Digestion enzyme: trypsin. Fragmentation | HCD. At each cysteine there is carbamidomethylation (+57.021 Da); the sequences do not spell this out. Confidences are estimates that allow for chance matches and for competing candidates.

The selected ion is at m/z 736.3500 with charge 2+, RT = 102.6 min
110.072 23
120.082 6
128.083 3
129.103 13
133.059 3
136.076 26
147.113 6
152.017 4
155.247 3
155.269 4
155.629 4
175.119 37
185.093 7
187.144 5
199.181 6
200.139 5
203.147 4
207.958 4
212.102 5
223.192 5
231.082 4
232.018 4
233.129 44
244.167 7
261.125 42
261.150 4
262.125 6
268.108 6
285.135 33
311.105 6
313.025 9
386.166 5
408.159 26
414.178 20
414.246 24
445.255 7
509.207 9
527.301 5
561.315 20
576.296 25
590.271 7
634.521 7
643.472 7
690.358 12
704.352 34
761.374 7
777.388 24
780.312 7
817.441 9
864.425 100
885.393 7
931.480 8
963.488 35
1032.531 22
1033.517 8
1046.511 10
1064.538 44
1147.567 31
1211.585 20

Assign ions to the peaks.
175.119	y1
414.246	y4
561.315	y5
690.358	y6
777.388	y7
864.425	y8
963.488	y9
1064.538	y10
261.125	b2
408.159	b3
509.207	b4
233.129	a2
704.352	precursor-CH4SO^2
311.105	YM(+15.99) internal
120.082	imm(F)
136.076	imm(Y)

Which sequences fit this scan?
PYM(+15.99)TVSSEFPAAR
Confidence: 99%
Lower-ranked matches: none in contention

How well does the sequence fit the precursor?
Calculation gives m/z 736.3479, hence an error of +2.8 ppm.

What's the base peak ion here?
m/z 864.425 = y8; the last 8 residues (SSEFPAAR), charge 1+.

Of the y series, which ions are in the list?
y1, y4, y5, y6, y7, y8, y9 and y10.